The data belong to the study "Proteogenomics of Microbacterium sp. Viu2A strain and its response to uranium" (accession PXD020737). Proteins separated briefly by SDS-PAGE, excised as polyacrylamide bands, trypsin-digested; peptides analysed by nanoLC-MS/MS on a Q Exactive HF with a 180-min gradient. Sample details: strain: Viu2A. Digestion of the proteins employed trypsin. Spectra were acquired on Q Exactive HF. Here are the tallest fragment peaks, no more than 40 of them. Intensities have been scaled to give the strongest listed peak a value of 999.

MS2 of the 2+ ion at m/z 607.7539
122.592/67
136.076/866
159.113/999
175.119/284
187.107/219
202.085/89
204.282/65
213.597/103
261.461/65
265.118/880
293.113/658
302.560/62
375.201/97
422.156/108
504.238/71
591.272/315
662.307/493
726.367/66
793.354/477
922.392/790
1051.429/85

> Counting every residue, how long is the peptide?
Length: 10 residues.

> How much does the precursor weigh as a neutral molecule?
1213.493 Da, the result of (m/z minus 1.00728) times 2.

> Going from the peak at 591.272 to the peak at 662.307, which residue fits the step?
Between the peaks lies a gap of 71.035, matching alanine (A), for which the residue mass is 71.037.

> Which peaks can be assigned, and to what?
265.118 (a2); 136.076 (imm. Y); 922.392 (y8); 293.113 (b2); 662.307 (y6); 793.354 (y7); 591.272 (y5); 175.119 (y1); 422.156 (b3); 375.201 (y3); 1051.429 (y9); 504.238 (y4)

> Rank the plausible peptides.
YEEMASEAER
How sure: confident, 99%

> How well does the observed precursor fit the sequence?
Taking 607.7533 as the calculated m/z, the error equals +0.9 ppm.

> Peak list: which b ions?
b2 and b3.